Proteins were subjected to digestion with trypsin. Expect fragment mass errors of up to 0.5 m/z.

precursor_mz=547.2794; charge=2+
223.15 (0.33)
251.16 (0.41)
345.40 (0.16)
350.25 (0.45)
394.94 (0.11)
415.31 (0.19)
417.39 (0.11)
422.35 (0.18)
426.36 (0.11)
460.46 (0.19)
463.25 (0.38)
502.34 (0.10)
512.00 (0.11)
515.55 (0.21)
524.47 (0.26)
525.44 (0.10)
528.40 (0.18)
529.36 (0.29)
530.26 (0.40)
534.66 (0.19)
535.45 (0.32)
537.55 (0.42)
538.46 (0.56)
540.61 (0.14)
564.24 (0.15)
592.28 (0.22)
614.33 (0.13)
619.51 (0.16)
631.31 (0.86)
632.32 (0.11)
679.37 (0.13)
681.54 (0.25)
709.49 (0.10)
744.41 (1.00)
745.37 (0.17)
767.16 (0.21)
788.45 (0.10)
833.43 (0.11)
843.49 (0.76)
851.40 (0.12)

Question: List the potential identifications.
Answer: {"SYVITDPNGK": "99%"}

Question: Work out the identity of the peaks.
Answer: a2 at 223.15, b2 at 251.16, b3 at 350.25, y4 at 415.31, y8^2+ at 422.35, b4 at 463.25, y5 at 530.26, precursor-18^2+ at 538.46, b5 at 564.24, y6-17 at 614.33, y6 at 631.31, y6 M+1 at 632.32, b6 at 679.37, y7 at 744.41, y7 M+1 at 745.37, y8 at 843.49

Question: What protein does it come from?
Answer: Alpha-mannosidase (A0A8W8ILW0), residues 519 to 528; the same sequence is also encoded elsewhere (other genes: 1).

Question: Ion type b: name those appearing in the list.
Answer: b2, b3, b4, b5 and b6.